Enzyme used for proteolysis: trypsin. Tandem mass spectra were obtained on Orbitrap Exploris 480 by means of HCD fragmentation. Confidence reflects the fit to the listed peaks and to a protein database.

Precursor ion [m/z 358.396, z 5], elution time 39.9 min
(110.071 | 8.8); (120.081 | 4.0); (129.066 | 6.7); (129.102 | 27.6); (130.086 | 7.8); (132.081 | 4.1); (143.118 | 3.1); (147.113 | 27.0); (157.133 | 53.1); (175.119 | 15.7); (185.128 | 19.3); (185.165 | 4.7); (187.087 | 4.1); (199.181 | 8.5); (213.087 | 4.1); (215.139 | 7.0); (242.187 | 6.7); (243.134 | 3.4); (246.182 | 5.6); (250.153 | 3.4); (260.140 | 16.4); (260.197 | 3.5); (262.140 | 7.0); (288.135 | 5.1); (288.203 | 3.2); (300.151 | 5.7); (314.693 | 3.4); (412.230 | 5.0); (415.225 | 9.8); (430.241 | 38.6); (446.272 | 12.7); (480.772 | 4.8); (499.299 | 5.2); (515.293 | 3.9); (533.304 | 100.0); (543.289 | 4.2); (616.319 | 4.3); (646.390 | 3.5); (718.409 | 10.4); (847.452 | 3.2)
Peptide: no peptide assigned
Precursor neutral mass: 1786.944 Da